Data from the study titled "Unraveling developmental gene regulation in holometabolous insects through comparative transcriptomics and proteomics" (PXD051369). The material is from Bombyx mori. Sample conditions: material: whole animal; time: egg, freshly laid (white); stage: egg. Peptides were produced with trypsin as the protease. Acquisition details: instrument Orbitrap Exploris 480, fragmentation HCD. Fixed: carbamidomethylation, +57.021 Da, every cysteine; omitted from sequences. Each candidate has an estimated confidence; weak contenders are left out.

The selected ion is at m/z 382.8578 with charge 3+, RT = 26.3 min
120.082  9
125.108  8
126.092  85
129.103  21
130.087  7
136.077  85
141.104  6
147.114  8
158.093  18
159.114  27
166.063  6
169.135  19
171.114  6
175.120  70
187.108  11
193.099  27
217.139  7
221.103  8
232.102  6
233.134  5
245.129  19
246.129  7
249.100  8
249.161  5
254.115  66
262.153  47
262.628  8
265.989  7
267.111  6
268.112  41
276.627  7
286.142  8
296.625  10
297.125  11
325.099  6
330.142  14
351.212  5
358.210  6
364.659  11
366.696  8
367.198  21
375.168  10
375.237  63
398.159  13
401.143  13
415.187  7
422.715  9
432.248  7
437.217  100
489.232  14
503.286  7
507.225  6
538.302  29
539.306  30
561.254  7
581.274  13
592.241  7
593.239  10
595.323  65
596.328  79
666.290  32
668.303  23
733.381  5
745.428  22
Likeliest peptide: GLEHDGYLSR
Est. probability: 0.99
Formula: C49H75N15O17
Intensity explained: 39%
Cleavages seen: 7 of 9
Source protein: G1/S-specific cyclin-D3 (A0A8R2AU87)
Protein positions: 225-234
Taxon: Bombyx mori
Neutral mass: 1145.552 Da
Stretches of unproven order: G1-L2, E3-H4
Fragment matches: 136.077 (Y immonium), 158.093 (y_1-NH3), 171.114 (b_2), 175.120 (y_1), 245.129 (y_2-NH3), 262.153 (y_2), 276.627 (b_5²⁺), 358.210 (y_3-NH3), 375.237 (y_3), 437.217 (b_4), 538.302 (y_4), 595.323 (y_5)